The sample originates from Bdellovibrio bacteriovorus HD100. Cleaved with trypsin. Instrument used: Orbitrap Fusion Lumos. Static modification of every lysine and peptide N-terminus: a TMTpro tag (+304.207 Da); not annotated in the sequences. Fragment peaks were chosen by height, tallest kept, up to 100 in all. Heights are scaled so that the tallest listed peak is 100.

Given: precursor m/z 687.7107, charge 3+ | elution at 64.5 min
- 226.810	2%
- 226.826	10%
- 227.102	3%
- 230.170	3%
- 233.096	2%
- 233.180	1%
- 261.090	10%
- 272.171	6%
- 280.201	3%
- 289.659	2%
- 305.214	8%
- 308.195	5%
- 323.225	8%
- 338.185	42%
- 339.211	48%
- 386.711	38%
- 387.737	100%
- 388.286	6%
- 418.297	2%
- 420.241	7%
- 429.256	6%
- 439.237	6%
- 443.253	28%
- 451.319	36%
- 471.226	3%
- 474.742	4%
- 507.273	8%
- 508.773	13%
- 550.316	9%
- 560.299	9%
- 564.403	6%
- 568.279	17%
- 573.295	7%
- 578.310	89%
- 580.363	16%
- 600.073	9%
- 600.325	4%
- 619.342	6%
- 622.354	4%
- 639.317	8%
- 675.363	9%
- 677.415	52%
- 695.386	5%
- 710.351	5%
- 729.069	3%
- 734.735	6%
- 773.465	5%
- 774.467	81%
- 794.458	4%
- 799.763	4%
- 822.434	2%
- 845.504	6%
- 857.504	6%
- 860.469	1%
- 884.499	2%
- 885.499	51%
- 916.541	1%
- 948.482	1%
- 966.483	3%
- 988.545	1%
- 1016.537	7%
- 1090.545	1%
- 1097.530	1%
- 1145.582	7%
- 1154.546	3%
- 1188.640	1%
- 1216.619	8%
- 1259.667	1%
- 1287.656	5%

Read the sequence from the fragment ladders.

The uncharged mass of the precursor at m/z 687.7107 (3+) is 2060.110 Da.

Here is the y series, read from the C-terminus and starting from water plus a proton (19.018):
y1 451.319: +432.301 = K(+304.21)
y2 580.363: +129.044 = E
y3 677.415: +97.052 = P
y4 774.467: +97.052 = P
y5 845.504: +71.037 = A
y6 916.541: +71.037 = A
How far from the last y ion to MH+? 1144.58 = a gap of unknown composition

b series, read from the N-terminus, starting from a proton (1.007):
b1 420.241: +419.234 = D with the terminal +304.21
b2 507.273: +87.032 = S
b3 578.310: +71.037 = A
b4 675.363: +97.053 = P
b6 885.499: +210.136 = a gap (could be L/I + P, in either order)
b7 1016.537: +131.038 = M
b8 1145.582: +129.045 = E
b9 1216.619: +71.037 = A
b10 1287.656: +71.037 = A

Together the steps give DSAP{210.136}MEAAPPEK, with each open stretch written as its mass.

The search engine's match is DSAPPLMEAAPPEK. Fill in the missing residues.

- PL: calculated 210.137, observed 210.136
The peptide's calculated mass is 2060.111 Da.

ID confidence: 99%
Identified fragments: y1 451.319, y2 580.363, y3 677.415, y3(2+) 339.211, y4 774.467, y4(2+) 387.737, y5 845.504, y6 916.541, b1 420.241, b2 507.273, b3 578.310, b4 675.363, b6 885.499, b7 1016.537, b8 1145.582, b9 1216.619, b10 1287.656, b3-H2O 560.299, a3 550.316, a6 857.504, a7 988.545, a10 1259.667, internal PE 227.102, internal ME-CO 233.096, internal ME 261.090, internal PPL 308.195, internal PPLM 439.237, internal PLME 471.226, internal PPLME 568.279, internal PPLMEA 639.317, tag ion 305.214
Likely also present: M(+15.99)AVAESGMGIVEDK (3+, m/z 687.70): b3 622.354, y3 695.386, y4 794.458, b5 822.434, b7 966.483, b8 1097.530, b9 1154.546